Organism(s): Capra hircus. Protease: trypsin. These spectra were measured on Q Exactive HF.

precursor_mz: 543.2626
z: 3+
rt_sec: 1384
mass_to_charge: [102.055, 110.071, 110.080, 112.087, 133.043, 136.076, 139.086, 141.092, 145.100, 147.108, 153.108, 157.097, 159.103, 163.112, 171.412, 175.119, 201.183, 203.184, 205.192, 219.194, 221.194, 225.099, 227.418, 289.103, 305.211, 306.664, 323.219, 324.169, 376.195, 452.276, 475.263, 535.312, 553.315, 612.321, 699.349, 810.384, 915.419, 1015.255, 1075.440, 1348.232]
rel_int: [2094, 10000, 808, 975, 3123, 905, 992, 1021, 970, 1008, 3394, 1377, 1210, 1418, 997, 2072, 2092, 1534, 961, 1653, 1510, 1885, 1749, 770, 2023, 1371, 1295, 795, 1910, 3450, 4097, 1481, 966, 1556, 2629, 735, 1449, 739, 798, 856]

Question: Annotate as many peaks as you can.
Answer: 175.119 (y(1) +R); 376.195 (y(3) +NS); 475.263 (y(4) +V); 612.321 (y(5) +H); 306.664 (y(5)^2+); 699.349 (y(6) +S); 915.419 (y(8) +SE); 1075.440 (y(9) +C(+57.02)); 452.276 (b(1) +(+304.21)-F); 810.384 (y(7)-H2O); 535.312 (b(2)-H2O); 225.099 (internal-SH); 102.055 (E immonium); 110.071 (H immonium); 112.087 (R-NH3 immonium); 133.043 (C(cam) immonium); 305.211 (tag ion)

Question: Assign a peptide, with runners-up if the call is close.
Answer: (+304.21)-FTC(+57.02)SESHVNSR, probability 99%

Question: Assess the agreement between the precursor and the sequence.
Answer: Theoretical m/z = 543.2648, thus error = -4.1 ppm.

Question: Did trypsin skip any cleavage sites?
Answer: Missed cleavages: none.

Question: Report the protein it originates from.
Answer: Cation-independent mannose-6-phosphate receptor (A0A8C2PKM6), residues 1440 to 1450; the same sequence is also encoded elsewhere (other genes: 9).